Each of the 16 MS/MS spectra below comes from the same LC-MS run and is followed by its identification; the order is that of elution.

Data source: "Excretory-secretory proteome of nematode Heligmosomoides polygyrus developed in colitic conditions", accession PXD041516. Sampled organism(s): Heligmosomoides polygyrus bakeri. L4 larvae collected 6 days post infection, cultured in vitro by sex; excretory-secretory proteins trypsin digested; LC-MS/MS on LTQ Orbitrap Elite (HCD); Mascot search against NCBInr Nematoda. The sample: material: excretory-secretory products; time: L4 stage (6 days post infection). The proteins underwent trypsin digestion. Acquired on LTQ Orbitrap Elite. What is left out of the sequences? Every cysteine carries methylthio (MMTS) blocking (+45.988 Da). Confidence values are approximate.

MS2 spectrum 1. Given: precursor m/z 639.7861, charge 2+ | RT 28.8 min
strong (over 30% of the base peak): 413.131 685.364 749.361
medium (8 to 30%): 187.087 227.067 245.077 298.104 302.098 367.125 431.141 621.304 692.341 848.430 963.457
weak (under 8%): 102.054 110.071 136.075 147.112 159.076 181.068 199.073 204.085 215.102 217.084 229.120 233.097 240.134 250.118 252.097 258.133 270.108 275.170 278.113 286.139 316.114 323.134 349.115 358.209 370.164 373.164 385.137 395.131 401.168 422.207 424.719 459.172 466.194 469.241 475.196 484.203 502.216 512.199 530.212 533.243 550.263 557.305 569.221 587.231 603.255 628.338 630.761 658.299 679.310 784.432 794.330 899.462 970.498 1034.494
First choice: EDADVGAAQM(ox)GAK - 0.99
Modified residues: oxidation on M10 | Error: +1.5 ppm | Backbone bonds with an ion: 10 of 12 | Measured neutral mass: 1277.558 Da
Fragment matches: 749.361 is y8, 413.131 is b4-H2O, 685.364 is y8-CH4SO, 431.141 is b4, 245.077 is b2, 621.304 is y6, 848.430 is y9, 298.104 is b3-H2O, 692.341 is y7, 963.457 is y10, 227.067 is b2-H2O, 302.098 is internal DAD, 502.216 is a5, 550.263 is y5, 1034.494 is y11, 784.432 is y9-CH4SO, 422.207 is y4, 217.084 is a2, 316.114 is b3, 569.221 is b6-H2O, 557.305 is y6-CH4SO, 628.338 is y7-CH4SO, 899.462 is y10-CH4SO, 275.170 is y3, 530.212 is b5, 512.199 is b5-H2O, 424.719 is y9 2+, 147.112 is y1, 401.168 is internal DADV, 533.243 is y5-NH3, 970.498 is y11-CH4SO, 358.209 is y4-CH4SO, 215.102 is internal DV, 286.139 is internal ADV, 102.054 is a1, 587.231 is b6

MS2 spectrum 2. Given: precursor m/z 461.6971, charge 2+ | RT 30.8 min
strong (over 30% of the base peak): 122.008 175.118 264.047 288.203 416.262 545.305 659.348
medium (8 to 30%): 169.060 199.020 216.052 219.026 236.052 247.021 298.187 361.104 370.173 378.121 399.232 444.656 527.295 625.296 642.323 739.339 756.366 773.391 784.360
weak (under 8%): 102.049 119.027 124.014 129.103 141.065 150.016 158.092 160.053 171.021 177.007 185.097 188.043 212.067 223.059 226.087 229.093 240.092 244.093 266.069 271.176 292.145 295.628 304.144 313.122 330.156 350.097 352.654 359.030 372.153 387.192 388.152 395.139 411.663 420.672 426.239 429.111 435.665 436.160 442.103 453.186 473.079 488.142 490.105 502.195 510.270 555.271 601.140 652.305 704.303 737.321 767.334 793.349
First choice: CNNEQLR - 0.99
Modified residues: only the fixed ones | Error: -0.0 ppm | Backbone bonds with an ion: 6 of 6 | Measured neutral mass: 921.380 Da
Fragment matches: 659.348 is y5, 175.118 is y1, 122.008 is a1, 416.262 is y3, 545.305 is y4, 288.203 is y2, 264.047 is b2, 247.021 is b2-NH3, 773.391 is y6, 642.323 is y5-NH3, 756.366 is y6-NH3, 527.295 is y4-H2O, 236.052 is a2, 399.232 is y3-NH3, 490.105 is b4-NH3, 453.186 is p-NH3 2+, 244.093 is internal NE, 229.093 is internal NN, 271.176 is y2-NH3, 372.153 is internal NEQ, 350.097 is a3, 158.092 is y1-NH3

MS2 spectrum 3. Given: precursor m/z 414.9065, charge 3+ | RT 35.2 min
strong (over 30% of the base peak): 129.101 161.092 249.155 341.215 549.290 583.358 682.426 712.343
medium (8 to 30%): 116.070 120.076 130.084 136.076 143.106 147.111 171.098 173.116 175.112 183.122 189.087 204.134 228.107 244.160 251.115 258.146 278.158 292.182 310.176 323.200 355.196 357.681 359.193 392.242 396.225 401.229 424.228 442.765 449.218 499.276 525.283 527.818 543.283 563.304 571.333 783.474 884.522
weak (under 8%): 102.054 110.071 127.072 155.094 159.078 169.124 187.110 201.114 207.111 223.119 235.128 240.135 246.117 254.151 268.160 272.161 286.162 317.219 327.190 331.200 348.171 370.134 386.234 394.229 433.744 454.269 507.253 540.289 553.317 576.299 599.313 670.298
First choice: TSGITTVGGKPPK - 0.99
Modified residues: none | Error: -0.2 ppm | Backbone bonds with an ion: 8 of 12 | Measured neutral mass: 1241.698 Da
Fragment matches: 583.358 is y6, 341.215 is y3, 161.092 is a2, 129.101 is y1-H2O, 682.426 is y7, 442.765 is y9 2+, 189.087 is b2, 884.522 is y9, 783.474 is y8, 527.818 is y11 2+, 147.111 is y1, 571.333 is y12 2+, 359.193 is b4, 292.182 is y6 2+, 543.283 is b6-H2O, 392.242 is y8 2+, 258.146 is internal SGI, 331.200 is a4, 272.161 is internal GIT, 540.289 is b12-NH3 2+, 240.135 is internal SGI-H2O, 254.151 is internal GIT-H2O

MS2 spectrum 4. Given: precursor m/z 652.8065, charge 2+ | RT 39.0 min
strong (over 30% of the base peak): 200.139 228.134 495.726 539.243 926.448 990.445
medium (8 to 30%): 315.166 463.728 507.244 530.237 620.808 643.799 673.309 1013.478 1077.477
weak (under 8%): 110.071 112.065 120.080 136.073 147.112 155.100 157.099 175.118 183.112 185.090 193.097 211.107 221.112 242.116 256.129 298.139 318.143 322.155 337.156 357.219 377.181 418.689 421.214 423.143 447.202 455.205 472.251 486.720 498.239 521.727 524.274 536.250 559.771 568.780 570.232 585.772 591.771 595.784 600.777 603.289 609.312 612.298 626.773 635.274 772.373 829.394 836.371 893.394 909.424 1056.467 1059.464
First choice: NLSPGYHDVM(ox)R - 0.99
Modified residues: oxidation on M10 | Error: +0.4 ppm | Backbone bonds with an ion: 9 of 10 | Measured neutral mass: 1303.598 Da
Fragment matches: 495.726 is y8 2+, 228.134 is b2, 539.243 is y9 2+, 990.445 is y8, 200.139 is a2, 926.448 is y8-CH4SO, 463.728 is y8-CH4SO 2+, 315.166 is b3, 507.244 is y9-CH4SO 2+, 1077.477 is y9, 1013.478 is y9-CH4SO, 673.309 is y5, 530.237 is y9-H2O 2+, 620.808 is p-CH4SO 2+, 643.799 is p-H2O 2+, 447.202 is y7 2+, 893.394 is y7, 211.107 is b2-NH3, 298.139 is b3-NH3, 536.250 is y4, 175.118 is y1, 609.312 is y5-CH4SO, 418.689 is y6 2+, 829.394 is y7-CH4SO, 595.784 is y10 2+, 337.156 is y5 2+, 836.371 is y6, 486.720 is y8-H2O 2+, 136.073 is immonium Y, 570.232 is internal PGYHD, 472.251 is y4-CH4SO, 1059.464 is y9-H2O, 318.143 is internal PGY, 157.099 is internal SP-CO, 185.090 is internal SP, 772.373 is y6-CH4SO, 455.205 is internal PGYH, 322.155 is y2, 110.071 is immonium H

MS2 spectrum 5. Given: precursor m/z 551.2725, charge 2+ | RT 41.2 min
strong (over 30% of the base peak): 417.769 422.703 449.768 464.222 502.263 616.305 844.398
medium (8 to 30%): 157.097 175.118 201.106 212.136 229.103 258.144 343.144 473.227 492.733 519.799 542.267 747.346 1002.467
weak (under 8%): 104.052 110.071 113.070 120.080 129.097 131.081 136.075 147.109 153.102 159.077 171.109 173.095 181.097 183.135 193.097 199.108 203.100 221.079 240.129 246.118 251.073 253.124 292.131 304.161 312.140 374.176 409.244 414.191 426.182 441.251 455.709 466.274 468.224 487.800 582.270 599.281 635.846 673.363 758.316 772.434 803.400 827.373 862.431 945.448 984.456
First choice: VGTPMNPTER - 0.99
Modified residues: none | Error: +1.8 ppm | Backbone bonds with an ion: 8 of 9 | Measured neutral mass: 1100.530 Da
Fragment matches: 422.703 is y7 2+, 844.398 is y7, 464.222 is y8-H2O 2+, 502.263 is y4, 616.305 is y5, 492.733 is y9-H2O 2+, 747.346 is y6, 473.227 is y8 2+, 157.097 is b2, 542.267 is p-H2O 2+, 258.144 is b3, 201.106 is internal PM-CO, 1002.467 is y9, 229.103 is internal PM, 175.118 is y1, 343.144 is internal PMN, 159.077 is internal GT, 181.097 is internal TP-H2O, 945.448 is y8, 414.191 is y7-NH3 2+, 599.281 is y5-NH3, 199.108 is internal TP, 582.270 is b6-H2O, 827.373 is y7-NH3, 104.052 is immonium M, 468.224 is b5-H2O, 131.081 is internal GT-CO, 304.161 is y2, 984.456 is y9-H2O, 374.176 is y6 2+

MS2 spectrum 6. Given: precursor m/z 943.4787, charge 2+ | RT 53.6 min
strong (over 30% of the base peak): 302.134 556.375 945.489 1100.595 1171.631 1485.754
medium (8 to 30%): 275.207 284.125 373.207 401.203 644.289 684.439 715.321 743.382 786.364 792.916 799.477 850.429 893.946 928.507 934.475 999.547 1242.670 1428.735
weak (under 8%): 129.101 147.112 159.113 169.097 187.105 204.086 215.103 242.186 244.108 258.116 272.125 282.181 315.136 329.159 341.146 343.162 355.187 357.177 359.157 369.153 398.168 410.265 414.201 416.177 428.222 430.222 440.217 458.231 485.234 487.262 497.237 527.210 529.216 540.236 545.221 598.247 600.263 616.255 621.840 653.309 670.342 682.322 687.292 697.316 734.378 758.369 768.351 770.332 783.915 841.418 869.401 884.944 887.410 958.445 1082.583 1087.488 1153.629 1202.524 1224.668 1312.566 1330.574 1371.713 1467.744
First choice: VSDVGGEAATAEDGAPALKK - 0.99
Modified residues: none | Error: -0.0 ppm | Backbone bonds with an ion: 16 of 19 | Measured neutral mass: 1884.943 Da
Fragment matches: 302.134 is b3, 1100.595 is y11, 1485.754 is y16, 1171.631 is y12, 1242.670 is y13, 934.475 is p-H2O 2+, 999.547 is y10, 743.382 is y16 2+, 373.207 is a4, 792.916 is y17 2+, 684.439 is y7, 928.507 is y9, 850.429 is y18 2+, 893.946 is y19 2+, 715.321 is b8, 644.289 is b7, 1428.735 is y15, 401.203 is b4, 284.125 is b3-H2O, 786.364 is b9, 275.207 is y2, 187.105 is b2, 1371.713 is y14, 359.157 is internal SDVG, 869.401 is b10-H2O, 129.101 is y1-H2O, 1330.574 is b15, 887.410 is b10, 343.162 is internal VGGE, 697.316 is b8-H2O, 147.112 is y1, 768.351 is b9-H2O, 783.915 is y17-H2O 2+, 1202.524 is b13, 734.378 is y16-H2O 2+, 884.944 is y19-H2O 2+, 621.840 is y13 2+, 841.418 is y18-H2O 2+, 1312.566 is b15-H2O, 1467.744 is y16-H2O, 958.445 is b11, 341.146 is internal DGAP, 1153.629 is y12-H2O, 440.217 is b5-H2O, 282.181 is internal PAL, 497.237 is b6-H2O, 1087.488 is b12, 1224.668 is y13-H2O, 242.186 is internal LK, 758.369 is a9, 169.097 is b2-H2O, 1082.583 is y11-H2O, 272.125 is internal DVG, 159.113 is a2, 215.103 is internal DV

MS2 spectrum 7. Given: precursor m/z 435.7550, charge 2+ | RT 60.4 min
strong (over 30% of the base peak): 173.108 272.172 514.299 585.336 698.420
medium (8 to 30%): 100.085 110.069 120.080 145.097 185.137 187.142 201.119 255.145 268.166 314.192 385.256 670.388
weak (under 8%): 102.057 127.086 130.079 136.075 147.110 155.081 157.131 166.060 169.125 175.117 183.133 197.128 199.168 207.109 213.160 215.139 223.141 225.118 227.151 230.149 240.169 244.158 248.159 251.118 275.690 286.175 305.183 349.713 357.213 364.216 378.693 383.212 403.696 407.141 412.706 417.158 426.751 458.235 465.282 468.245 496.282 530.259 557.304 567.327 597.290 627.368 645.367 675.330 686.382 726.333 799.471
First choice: ATLAEIPR - 0.99
Modified residues: none | Error: -1.9 ppm | Backbone bonds with an ion: 7 of 7 | Measured neutral mass: 869.495 Da
Fragment matches: 585.336 is y5, 698.420 is y6, 514.299 is y4, 272.172 is y2, 268.166 is b3-H2O, 145.097 is a2, 385.256 is y3, 255.145 is y2-NH3, 175.117 is y1, 155.081 is b2-H2O, 215.139 is internal TL, 286.175 is b3, 349.713 is y6 2+, 426.751 is p-H2O 2+, 197.128 is internal TL-H2O, 468.245 is b5-H2O, 799.471 is y7, 357.213 is b4, 567.327 is y5-H2O

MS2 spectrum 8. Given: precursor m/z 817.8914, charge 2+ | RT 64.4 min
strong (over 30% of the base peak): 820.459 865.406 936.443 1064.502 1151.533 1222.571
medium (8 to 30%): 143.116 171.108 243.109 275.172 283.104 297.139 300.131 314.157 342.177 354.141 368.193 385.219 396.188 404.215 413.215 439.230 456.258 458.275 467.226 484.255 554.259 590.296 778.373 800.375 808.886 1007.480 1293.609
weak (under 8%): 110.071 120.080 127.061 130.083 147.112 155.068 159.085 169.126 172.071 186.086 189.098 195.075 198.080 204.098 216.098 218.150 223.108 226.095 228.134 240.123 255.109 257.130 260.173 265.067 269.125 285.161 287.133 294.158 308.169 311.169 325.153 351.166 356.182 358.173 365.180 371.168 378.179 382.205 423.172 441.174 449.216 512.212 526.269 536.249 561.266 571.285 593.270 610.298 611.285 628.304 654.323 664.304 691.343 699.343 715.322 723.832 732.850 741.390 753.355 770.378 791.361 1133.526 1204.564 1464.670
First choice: GIGNAASGAASSTWEGAK - 0.99
Modified residues: none | Error: -0.8 ppm | Backbone bonds with an ion: 16 of 17 | Measured neutral mass: 1633.768 Da
Fragment matches: 1151.533 is y12, 1222.571 is y13, 1064.502 is y11, 936.443 is y9, 865.406 is y8, 808.886 is p-H2O 2+, 143.116 is a2, 396.188 is b5-NH3, 413.215 is b5, 467.226 is b6-NH3, 1293.609 is y14, 243.109 is internal GNA, 1007.480 is y10, 275.172 is y3, 778.373 is y7, 404.215 is y4, 385.219 is a5, 342.177 is b4, 484.255 is b6, 456.258 is a6, 590.296 is y5, 554.259 is b7-NH3, 172.071 is internal GN, 691.343 is y6, 228.134 is b3, 325.153 is b4-NH3, 147.112 is y1, 1464.670 is y16, 723.832 is y16-H2O 2+, 1133.526 is y12-H2O, 186.086 is internal NA, 571.285 is b7, 1204.564 is y13-H2O, 699.343 is b9, 770.378 is b10, 611.285 is b8-NH3, 218.150 is y2, 753.355 is b10-NH3, 610.298 is b8-H2O, 628.304 is b8, 287.133 is internal AASG, 216.098 is internal ASG

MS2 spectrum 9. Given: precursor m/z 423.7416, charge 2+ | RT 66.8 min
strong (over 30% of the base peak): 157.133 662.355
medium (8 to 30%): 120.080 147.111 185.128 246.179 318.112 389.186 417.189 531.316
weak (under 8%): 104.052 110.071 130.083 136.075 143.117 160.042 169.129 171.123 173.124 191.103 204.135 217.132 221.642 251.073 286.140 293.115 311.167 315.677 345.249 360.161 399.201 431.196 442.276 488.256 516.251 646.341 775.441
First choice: ALMDAVVK - 0.99
Modified residues: none | Error: +0.7 ppm | Backbone bonds with an ion: 7 of 7 | Measured neutral mass: 845.469 Da
Fragment matches: 157.133 is a2, 662.355 is y6, 185.128 is b2, 531.316 is y5, 246.179 is y2, 318.112 is internal MDA, 147.111 is y1, 775.441 is y7, 286.140 is internal DAV, 104.052 is immonium M, 345.249 is y3, 431.196 is b4, 360.161 is internal LMD

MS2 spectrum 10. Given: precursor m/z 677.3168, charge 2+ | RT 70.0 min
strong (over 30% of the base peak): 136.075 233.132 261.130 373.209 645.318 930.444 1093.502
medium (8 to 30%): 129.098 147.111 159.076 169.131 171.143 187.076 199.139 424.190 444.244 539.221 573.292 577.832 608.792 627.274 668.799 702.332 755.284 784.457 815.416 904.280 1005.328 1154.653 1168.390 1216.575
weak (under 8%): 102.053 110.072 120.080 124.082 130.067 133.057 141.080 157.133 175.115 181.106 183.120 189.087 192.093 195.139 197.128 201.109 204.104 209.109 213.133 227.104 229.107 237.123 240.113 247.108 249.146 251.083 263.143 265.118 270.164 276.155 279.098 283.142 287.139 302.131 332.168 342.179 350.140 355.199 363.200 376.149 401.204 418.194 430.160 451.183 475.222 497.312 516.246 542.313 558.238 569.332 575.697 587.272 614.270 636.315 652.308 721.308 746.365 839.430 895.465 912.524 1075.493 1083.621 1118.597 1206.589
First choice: M(ox)LYDLEEAPEK - 0.99
Modified residues: oxidation on M1 | Error: +1.5 ppm | Backbone bonds with an ion: 10 of 10 | Measured neutral mass: 1352.619 Da
Fragment matches: 233.132 is a2, 1093.502 is y9, 373.209 is y3, 136.075 is immonium Y, 645.318 is p-CH4SO 2+, 930.444 is y8, 261.130 is b2, 424.190 is b3, 444.244 is y4, 702.332 is y6, 815.416 is y7, 147.111 is y1, 573.292 is y5, 668.799 is p-NH3 2+, 539.221 is b4, 1206.589 is y10, 227.104 is internal PE, 197.128 is b2-CH4SO, 279.098 is internal YD, 355.199 is y3-H2O, 276.155 is y2, 475.222 is b4-CH4SO, 652.308 is b5, 1075.493 is y9-H2O

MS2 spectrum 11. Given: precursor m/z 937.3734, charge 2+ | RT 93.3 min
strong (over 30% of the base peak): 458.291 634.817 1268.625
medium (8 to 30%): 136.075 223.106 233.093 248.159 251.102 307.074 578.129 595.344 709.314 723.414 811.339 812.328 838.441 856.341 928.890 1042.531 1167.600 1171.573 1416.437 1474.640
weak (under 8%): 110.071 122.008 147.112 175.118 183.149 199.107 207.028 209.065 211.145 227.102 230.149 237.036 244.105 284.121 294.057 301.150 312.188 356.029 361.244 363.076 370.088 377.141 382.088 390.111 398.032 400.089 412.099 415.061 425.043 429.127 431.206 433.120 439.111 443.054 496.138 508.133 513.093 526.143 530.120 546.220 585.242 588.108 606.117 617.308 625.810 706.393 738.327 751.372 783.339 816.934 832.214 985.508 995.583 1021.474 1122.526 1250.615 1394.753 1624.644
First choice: YSCGCPEGFDQHPITK - 0.99
Modified residues: only the fixed ones | Error: +1.0 ppm | Backbone bonds with an ion: 13 of 15 | Measured neutral mass: 1872.732 Da
Fragment matches: 1268.625 is y11, 634.817 is y11 2+, 1042.531 is y9, 136.075 is immonium Y, 812.328 is y14 2+, 248.159 is y2, 251.102 is b2, 223.106 is a2, 709.314 is y12 2+, 723.414 is y6, 838.441 is y7, 1474.640 is y13, 1171.573 is y10, 1416.437 is b12, 233.093 is b2-H2O, 443.054 is internal SCGC, 985.508 is y8, 382.088 is b3-H2O, 606.117 is b5, 227.102 is internal PE, 294.057 is internal SCG, 1250.615 is y11-H2O, 546.220 is internal PEGFD, 706.393 is y6-NH3, 439.111 is b4-H2O, 147.112 is y1, 625.810 is y11-H2O 2+, 588.108 is b5-H2O, 361.244 is y3, 832.214 is b7, 230.149 is y2-H2O, 284.121 is internal PEG, 199.107 is internal PE-CO, 433.120 is internal GCPE, 237.036 is internal SC, 110.071 is immonium H, 211.145 is internal PI, 183.149 is internal PI-CO

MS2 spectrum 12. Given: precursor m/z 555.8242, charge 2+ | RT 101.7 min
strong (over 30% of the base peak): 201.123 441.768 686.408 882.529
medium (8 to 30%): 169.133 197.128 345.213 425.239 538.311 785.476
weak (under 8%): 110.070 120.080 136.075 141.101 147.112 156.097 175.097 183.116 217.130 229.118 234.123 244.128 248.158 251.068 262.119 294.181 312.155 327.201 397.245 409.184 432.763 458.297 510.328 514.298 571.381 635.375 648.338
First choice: DIPVDLLPTK - 0.99
Modified residues: none | Error: +0.6 ppm | Backbone bonds with an ion: 8 of 9 | Measured neutral mass: 1109.634 Da
Fragment matches: 441.768 is y8 2+, 201.123 is a2, 686.408 is y6, 882.529 is y8, 345.213 is y3, 169.133 is internal PV-CO, 785.476 is y7, 197.128 is internal PV, 425.239 is b4, 312.155 is internal PVD, 229.118 is b2, 458.297 is y4, 147.112 is y1, 571.381 is y5, 432.763 is y8-H2O 2+, 248.158 is y2, 397.245 is a4, 327.201 is y3-H2O, 635.375 is internal PVDLLP

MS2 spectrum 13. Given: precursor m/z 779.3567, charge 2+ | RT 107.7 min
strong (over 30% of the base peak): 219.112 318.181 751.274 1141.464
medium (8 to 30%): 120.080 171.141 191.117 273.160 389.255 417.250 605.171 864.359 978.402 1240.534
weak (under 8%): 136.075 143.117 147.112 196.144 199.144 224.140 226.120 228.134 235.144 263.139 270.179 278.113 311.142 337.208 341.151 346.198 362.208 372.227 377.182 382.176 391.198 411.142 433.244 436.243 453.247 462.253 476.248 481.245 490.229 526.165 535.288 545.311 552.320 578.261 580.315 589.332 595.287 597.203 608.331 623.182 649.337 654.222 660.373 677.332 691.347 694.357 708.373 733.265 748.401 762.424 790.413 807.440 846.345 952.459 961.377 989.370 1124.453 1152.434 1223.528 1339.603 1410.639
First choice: FAVVYNLPGADCDK - 0.99
Modified residues: only the fixed ones | Error: -1.0 ppm | Backbone bonds with an ion: 12 of 13 | Measured neutral mass: 1556.699 Da
Fragment matches: 751.274 is y7, 219.112 is b2, 318.181 is b3, 1141.464 is y10, 978.402 is y9, 1240.534 is y11, 191.117 is a2, 864.359 is y8, 120.080 is immonium F, 417.250 is b4, 389.255 is a4, 605.171 is internal PGADCD, 377.182 is internal VYN, 278.113 is internal YN, 733.265 is y7-H2O, 199.144 is internal VV, 526.165 is y4, 411.142 is y3, 1339.603 is y12, 654.222 is y6, 270.179 is internal AVV, 807.440 is b7, 136.075 is immonium Y, 263.139 is internal VY, 391.198 is internal YNL, 597.203 is y5, 235.144 is internal VY-CO, 677.332 is b6-NH3, 961.377 is y9-NH3, 552.320 is a5, 147.112 is y1, 694.357 is b6, 580.315 is b5, 476.248 is internal VVYN, 362.208 is internal VVY, 790.413 is b7-NH3, 226.120 is internal PGA, 846.345 is y8-H2O, 433.244 is internal AVVY, 228.134 is internal NL, 1410.639 is y13

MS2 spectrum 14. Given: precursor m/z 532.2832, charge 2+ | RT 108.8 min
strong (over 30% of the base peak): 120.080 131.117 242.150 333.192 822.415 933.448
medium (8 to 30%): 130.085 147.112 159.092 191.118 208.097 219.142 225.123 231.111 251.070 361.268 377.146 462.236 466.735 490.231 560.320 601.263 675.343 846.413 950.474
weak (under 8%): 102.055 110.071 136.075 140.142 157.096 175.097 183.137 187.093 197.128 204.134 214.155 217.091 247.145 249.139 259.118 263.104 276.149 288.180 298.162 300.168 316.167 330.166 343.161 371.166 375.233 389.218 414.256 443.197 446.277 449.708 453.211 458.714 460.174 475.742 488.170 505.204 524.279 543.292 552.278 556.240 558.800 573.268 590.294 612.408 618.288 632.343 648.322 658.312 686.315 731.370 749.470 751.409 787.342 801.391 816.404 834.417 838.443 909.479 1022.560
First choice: LQFDNLWK - 0.99
Modified residues: none | Error: +1.9 ppm | Backbone bonds with an ion: 7 of 7 | Measured neutral mass: 1062.552 Da
Fragment matches: 822.415 is y6, 242.150 is b2, 333.192 is y2, 933.448 is y7-NH3, 120.080 is immonium F, 466.735 is y7-H2O 2+, 225.123 is b2-NH3, 377.146 is internal FDN, 950.474 is y7, 147.112 is y1, 675.343 is y5, 490.231 is internal FDNL, 560.320 is y4, 159.092 is immonium W, 601.263 is b5-NH3, 130.085 is y1-NH3, 446.277 is y3, 214.155 is a2, 343.161 is internal DNL, 316.167 is y2-NH3, 618.288 is b5, 658.312 is y5-NH3, 475.742 is y7 2+, 263.104 is internal FD, 543.292 is y4-NH3, 300.168 is internal LW, 731.370 is b6, 389.218 is b3, 590.294 is a5, 505.204 is internal QFDN

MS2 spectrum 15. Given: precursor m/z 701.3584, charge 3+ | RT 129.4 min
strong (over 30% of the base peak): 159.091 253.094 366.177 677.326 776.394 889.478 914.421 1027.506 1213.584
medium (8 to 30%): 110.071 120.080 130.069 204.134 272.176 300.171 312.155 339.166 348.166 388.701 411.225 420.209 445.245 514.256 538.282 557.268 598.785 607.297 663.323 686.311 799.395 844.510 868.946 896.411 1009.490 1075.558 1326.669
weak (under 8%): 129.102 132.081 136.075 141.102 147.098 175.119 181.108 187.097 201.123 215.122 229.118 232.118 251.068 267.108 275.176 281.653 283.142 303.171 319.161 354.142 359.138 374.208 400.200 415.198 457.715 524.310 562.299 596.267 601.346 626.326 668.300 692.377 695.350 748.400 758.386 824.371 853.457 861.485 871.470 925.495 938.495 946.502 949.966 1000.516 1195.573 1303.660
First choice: HDIPVDVLWLDIEHTDGK - 0.99
Modified residues: none | Error: +2.5 ppm | Backbone bonds with an ion: 15 of 17 | Measured neutral mass: 2101.053 Da
Fragment matches: 159.091 is immonium W, 889.478 is b8, 776.394 is b7, 914.421 is y8, 1027.506 is y9, 677.326 is b6, 1213.584 is y10, 366.177 is b3, 253.094 is b2, 607.297 is y10 2+, 388.701 is b7 2+, 557.268 is y5, 204.134 is y2, 110.071 is immonium H, 686.311 is y6, 799.395 is y7, 868.946 is y15 2+, 1075.558 is b9, 339.166 is b6 2+, 514.256 is y9 2+, 538.282 is b9 2+, 445.245 is b8 2+, 348.166 is b3-H2O, 272.176 is internal LW-CO, 1326.669 is y11, 598.785 is y10-NH3 2+, 420.209 is y4, 312.155 is internal PVD, 896.411 is y8-H2O, 300.171 is internal LW, 1009.490 is y9-H2O, 411.225 is internal PVDV, 949.966 is b16 2+, 524.310 is internal PVDVL, 748.400 is a7, 562.299 is b5, 201.123 is internal DI-CO, 415.198 is internal WLD, 457.715 is y8 2+, 861.485 is a8, 1195.573 is y10-H2O, 319.161 is y3, 400.200 is y7 2+, 668.300 is y6-H2O, 925.495 is y16 2+, 129.102 is y1-H2O, 1303.660 is b11, 695.350 is p-H2O 3+, 758.386 is b7-H2O, 229.118 is internal DI, 871.470 is b8-H2O, 354.142 is internal HTD, 281.653 is b5 2+, 232.118 is b4 2+, 267.108 is internal EH

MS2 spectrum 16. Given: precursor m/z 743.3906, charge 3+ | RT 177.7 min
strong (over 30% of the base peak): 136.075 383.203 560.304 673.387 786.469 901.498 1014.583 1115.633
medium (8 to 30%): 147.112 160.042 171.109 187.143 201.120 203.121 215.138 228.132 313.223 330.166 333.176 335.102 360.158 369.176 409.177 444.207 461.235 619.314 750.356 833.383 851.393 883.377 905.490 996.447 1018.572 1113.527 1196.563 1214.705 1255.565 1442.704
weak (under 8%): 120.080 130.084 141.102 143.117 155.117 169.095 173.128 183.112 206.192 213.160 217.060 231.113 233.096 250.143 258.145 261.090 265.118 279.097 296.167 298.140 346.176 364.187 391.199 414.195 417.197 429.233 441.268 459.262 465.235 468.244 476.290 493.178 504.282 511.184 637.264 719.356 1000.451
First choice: IGGLYDMTYVTLDIIVQGEK - 0.99
Modified residues: none | Error: +2.4 ppm | Backbone bonds with an ion: 16 of 19 | Measured neutral mass: 2227.150 Da
Fragment matches: 901.498 is y8, 673.387 is y6, 1115.633 is y10, 560.304 is y5, 136.075 is immonium Y, 1014.583 is y9, 786.469 is y7, 833.383 is b8-H2O, 461.235 is y4, 333.176 is y3, 996.447 is b9-H2O, 330.166 is internal TLD, 187.143 is internal TL-CO, 1113.527 is b10, 228.132 is b3, 851.393 is b8, 1196.563 is b11-H2O, 1214.705 is y11, 215.138 is internal TL, 1442.704 is b13, 444.207 is y4-NH3, 147.112 is y1, 619.314 is b6, 171.109 is b2, 750.356 is b7, 504.282 is b5, 429.233 is internal VTLD, 346.176 is internal TYV-H2O, 391.199 is internal GGLY, 441.268 is internal DIIV, 511.184 is internal YDMT, 364.187 is internal TYV, 476.290 is a5, 143.117 is a2, 465.235 is internal TYVT, 213.160 is internal IV, 265.118 is internal TY, 414.195 is internal VQGE, 279.097 is internal YD, 233.096 is internal MT, 258.145 is y2-H2O, 130.084 is y1-NH3